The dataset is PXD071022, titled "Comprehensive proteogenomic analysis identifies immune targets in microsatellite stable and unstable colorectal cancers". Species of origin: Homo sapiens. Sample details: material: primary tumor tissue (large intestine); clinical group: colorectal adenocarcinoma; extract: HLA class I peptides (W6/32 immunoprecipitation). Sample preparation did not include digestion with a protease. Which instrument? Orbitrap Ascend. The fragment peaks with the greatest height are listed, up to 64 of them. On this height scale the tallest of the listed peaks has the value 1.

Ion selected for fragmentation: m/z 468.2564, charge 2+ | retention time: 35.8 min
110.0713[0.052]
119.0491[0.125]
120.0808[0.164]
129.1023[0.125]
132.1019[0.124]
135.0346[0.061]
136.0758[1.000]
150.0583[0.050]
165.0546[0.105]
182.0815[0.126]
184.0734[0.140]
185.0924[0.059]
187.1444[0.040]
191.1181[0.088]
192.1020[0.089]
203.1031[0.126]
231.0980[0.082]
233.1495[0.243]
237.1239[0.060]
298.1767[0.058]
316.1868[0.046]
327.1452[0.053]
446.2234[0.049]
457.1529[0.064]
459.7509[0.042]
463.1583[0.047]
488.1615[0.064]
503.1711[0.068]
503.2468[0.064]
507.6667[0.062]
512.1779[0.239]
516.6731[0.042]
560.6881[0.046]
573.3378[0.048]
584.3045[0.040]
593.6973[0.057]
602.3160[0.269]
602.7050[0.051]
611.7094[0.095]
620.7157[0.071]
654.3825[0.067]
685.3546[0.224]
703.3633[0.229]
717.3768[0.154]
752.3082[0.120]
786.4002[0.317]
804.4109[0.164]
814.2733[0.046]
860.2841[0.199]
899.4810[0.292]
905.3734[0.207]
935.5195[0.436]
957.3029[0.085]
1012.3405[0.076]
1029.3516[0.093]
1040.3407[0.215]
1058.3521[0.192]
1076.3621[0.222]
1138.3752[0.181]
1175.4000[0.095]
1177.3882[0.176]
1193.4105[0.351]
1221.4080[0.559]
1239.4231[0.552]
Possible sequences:
1) KESTGVTTL	firm, 99%
Modified residues: none
Theoretical neutral mass: 934.4971 Da
Error: +1.2 ppm
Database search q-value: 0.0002
Protein match: Solute carrier family 53 member 1 (XPR1, Q9UBH6)
Residues: 99-107
Fragment ions: 132.1019 y1, 233.1495 y2, 316.1868 y3-H2O, 446.2234 b4, 503.2468 b5, 584.3045 b6-H2O, 602.3160 b6, 685.3546 b7-H2O, 703.3633 b7, 786.4002 b8-H2O, 804.4109 b8